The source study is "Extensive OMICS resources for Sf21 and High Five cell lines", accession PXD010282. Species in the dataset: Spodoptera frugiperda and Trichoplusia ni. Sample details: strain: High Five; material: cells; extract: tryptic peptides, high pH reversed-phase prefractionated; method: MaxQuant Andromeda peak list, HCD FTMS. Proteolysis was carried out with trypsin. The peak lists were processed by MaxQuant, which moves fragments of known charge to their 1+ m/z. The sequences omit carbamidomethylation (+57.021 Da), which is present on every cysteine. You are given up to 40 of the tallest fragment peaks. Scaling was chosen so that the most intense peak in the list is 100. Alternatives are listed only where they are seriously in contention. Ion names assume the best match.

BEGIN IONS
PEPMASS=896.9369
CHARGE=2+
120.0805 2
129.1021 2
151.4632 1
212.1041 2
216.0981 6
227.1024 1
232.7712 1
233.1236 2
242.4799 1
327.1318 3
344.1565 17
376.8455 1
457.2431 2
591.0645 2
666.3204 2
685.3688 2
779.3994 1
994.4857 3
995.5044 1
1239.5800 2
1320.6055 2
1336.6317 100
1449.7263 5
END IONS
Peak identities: y5 666.3204, y6 +L 779.3994, y10 1239.5800, y11 +P 1336.6317, y12 +L 1449.7263, b2 +TN 216.0981, b3 +Q 344.1565, b4 +L 457.2431, b3-NH3 327.1318, internal PN 212.1041
Interpretation: TNQLPNMNTLYQAER
Estimated confidence: 99%
PTMs: none | Calculated monoisotopic mass: 1791.8574 Da | Share of listed intensity explained: 87% | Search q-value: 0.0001 | Protein match: DNA polymerase epsilon catalytic subunit (LOC113505019, A0A7E5WSR5) | Location: 1534-1548 | Observed mass: 1791.859 Da